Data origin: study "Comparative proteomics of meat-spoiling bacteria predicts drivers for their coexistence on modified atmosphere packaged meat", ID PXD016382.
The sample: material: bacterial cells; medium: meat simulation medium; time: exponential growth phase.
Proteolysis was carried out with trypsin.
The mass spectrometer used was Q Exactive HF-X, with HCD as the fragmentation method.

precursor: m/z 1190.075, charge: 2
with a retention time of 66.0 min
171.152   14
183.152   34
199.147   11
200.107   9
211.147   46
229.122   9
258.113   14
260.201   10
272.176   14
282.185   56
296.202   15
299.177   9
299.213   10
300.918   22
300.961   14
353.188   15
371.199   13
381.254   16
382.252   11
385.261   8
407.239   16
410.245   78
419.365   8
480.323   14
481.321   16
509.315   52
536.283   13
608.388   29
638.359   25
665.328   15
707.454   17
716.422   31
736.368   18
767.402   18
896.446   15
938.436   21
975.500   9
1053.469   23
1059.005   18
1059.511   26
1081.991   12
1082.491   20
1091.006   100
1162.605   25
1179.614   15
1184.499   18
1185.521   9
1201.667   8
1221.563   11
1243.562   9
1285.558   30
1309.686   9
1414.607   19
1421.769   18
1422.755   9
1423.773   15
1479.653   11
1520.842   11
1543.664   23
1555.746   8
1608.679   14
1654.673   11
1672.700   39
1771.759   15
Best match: VVPLAQVEEETMDW[Oxidation]AEEM[Oxidation]LK 0.60 / VVPLAQVEEETM[Oxidation]DWAEEM[Oxidation]LK 0.35
Protein: 1,4-dihydroxy-2-naphthoyl-CoA synthase (menB, A0A1D2LP08)
Location: 192-211
Species: Brochothrix thermosphacta
Measured neutral mass: 2378.135 Da
Marked peaks (first sequence): 1091.006 y18++; 410.245 int PLAQ; 282.185 int PLA; 509.315 int PLAQV; 1672.700 y13; 1285.558 y10; 608.388 b6; 1059.511 y18-CH4SO++ M+1; 638.359 int PLAQVE; 1543.664 y12; 1053.469 y8; 938.436 y7; 1082.491 y18-NH3++; 1414.607 y11; 1184.499 y9; 736.368 y6; 1059.005 y18-CH4SO++; 707.454 b7; 381.254 int VPLA; 407.239 y3; 1771.759 y14; 665.328 y5; 296.202 b3; 171.152 a2; 480.323 b5; 536.283 y4; 1081.991 y18-H2O++; 199.147 b2; 1221.563 y10-CH4SO; 1654.673 y13-H2O; 1479.653 y12-CH4SO; 260.201 y2; 299.177 int AQV